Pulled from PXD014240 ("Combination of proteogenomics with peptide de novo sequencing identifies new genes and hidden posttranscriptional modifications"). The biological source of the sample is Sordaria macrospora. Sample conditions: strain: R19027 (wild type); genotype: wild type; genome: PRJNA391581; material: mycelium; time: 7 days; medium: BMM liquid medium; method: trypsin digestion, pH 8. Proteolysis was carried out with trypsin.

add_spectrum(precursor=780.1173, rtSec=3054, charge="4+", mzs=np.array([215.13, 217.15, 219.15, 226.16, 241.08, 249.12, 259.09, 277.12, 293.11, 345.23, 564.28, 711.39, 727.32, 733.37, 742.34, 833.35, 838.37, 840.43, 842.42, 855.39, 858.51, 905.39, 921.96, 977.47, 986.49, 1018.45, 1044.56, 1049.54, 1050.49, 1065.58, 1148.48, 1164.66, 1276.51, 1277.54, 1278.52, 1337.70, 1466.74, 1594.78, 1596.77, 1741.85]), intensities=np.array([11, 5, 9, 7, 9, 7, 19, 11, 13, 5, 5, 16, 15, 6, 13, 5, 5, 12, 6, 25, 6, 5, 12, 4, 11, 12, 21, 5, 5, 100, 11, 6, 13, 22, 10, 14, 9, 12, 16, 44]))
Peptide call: [Carbamyl]-ASDKPADQYEEVFEEGDVPKEAQTVHR
Posterior probability: 0.25
Other contenders: none of these [0.75]
Observed mass: 3116.440 Da
Matched peaks: 1065.58 is y9, 1741.85 is y15, 1277.54 is b11, 259.09 is internal EE, 711.39 is y6, 293.11 is internal YE, 840.43 is y7, 1594.78 is y14, 277.12 is internal FE, 1148.48 is b10, 241.08 is internal EE-H2O, 249.12 is internal FE-CO, 226.16 is internal KP, 733.37 is y13^2+, 1164.66 is y10, 838.37 is b8-H2O